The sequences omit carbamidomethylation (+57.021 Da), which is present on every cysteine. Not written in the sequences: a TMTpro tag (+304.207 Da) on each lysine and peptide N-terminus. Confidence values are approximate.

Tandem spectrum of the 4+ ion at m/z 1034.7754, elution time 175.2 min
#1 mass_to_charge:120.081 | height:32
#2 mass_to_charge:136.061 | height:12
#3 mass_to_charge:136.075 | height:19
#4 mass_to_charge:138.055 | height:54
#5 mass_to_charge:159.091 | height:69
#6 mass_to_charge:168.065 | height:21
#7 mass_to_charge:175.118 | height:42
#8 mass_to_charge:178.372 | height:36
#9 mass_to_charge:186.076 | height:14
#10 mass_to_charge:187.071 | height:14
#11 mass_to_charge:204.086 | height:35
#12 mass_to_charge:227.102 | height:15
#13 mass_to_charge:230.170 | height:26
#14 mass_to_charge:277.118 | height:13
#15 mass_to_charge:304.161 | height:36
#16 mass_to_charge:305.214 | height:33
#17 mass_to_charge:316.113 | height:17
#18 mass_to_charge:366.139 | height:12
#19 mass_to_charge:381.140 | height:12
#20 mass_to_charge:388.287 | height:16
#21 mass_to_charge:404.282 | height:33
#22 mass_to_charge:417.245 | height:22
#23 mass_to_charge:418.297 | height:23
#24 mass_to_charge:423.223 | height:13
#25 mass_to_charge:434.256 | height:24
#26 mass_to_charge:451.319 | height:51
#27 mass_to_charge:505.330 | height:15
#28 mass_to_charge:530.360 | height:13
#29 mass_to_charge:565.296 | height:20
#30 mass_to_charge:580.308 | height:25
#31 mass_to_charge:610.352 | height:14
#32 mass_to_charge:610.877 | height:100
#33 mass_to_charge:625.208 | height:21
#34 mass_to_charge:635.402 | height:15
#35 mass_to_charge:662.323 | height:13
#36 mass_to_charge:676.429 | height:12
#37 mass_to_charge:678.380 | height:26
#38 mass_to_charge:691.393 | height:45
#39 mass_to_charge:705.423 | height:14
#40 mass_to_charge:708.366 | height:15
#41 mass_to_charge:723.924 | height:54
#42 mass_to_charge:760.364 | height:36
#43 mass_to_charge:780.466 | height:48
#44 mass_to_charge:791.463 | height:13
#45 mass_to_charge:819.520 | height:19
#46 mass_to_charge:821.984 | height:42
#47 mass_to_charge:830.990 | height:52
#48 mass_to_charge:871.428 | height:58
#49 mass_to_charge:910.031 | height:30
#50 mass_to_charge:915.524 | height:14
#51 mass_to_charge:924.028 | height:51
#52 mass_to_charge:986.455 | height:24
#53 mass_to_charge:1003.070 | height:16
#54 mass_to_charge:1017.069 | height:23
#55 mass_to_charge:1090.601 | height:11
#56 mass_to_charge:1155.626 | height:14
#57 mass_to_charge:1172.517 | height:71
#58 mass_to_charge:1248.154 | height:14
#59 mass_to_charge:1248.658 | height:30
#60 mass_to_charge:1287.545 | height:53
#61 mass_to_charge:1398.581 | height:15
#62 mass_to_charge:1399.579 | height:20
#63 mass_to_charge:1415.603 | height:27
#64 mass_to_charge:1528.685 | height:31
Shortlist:
* VTGEPKPEITWWFEGEILQDGEDYQYIER (firm, 99%)
PTMs: only the fixed ones | Error: +0.3 ppm | Bond coverage: 22 of 28 | Organism: Mus musculus | Neutral mass: 4135.072 Da
Labelled peaks: y1 at 175.118; y2 at 304.161; y3 at 417.245; y4 at 580.308; y5 at 708.366; y6 at 871.428; y7 at 986.455; y9 at 1172.517; y10 at 1287.545; y11 at 1415.603; y12 at 1528.685; b1 at 404.282; b2 at 505.330; b4 at 691.393; b6^2 at 610.877; b8^2 at 723.924; b9^2 at 780.466; b10^2 at 830.990; b11^2 at 924.028; b12^2 at 1017.069; b13^2 at 1090.601; b16^2 at 1248.154; y11-17 at 1398.581; b10-18^2 at 821.984; b11-17^2 at 915.524; internal-GE at 187.071; internal-EP at 227.102; internal-FE at 277.118; internal-EGE at 316.113; internal-PK at 530.360; F immonium at 120.081; Y immonium at 136.075; W immonium at 159.091; tag ion at 305.214; b16^2 M+1 at 1248.658; y11-17 M+1 at 1399.579

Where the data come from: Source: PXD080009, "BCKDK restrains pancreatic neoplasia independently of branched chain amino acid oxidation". Sample organism: Mus musculus. Experimental condition: material: pancreas tissue; extract: phosphopeptide enrichment (Fe-NTA). Enzyme used for proteolysis: trypsin. Precursors were fragmented using HCD; instrument: Orbitrap Fusion Lumos.